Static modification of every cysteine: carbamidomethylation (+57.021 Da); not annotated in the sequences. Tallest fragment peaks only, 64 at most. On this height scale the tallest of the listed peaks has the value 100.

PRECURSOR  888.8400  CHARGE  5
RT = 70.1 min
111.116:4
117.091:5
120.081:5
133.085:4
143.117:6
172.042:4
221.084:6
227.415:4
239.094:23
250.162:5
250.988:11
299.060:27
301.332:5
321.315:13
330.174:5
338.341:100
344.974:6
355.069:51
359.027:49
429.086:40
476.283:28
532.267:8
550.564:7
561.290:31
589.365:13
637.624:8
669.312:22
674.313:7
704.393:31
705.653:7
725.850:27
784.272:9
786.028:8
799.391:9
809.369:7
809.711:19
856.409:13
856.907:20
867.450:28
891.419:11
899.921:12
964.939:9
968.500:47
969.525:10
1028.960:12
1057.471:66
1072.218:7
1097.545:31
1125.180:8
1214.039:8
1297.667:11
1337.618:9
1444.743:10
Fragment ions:
- b19++, 1057.471
- y8, 968.500
- y9, 1097.545
- y6, 704.393
- y7, 867.450
- y4, 476.283
- b13++, 725.850
- b12++, 669.312
- b15++ iso1, 856.907
- y5, 589.365
- b15++, 856.409
- b16++, 899.921
- b18++, 1028.960
- b16-NH3++, 891.419
- y11, 1297.667
- y12, 1444.743
- b14++, 799.391
- b12, 1337.618
- b8, 809.369
- a2, 143.117
- imm F, 120.081
Best candidate: VADHIGSEHYEVLFNSEEGIQALDEVIFSLETYDITTVR picked at isotope +1 (0.90)
Modified residues: none
Chemical formula: C198H300N48O68
Protein's organism: Homo sapiens
Observed mass: 4439.164 Da (M+1 peak)
Order not shown by the fragments: V1-E8, H9-V12, I20-I27, S29-L30, T36-R39

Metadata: The material is from Homo sapiens. Cleavage enzyme: trypsin. Peptides were fragmented with HCD.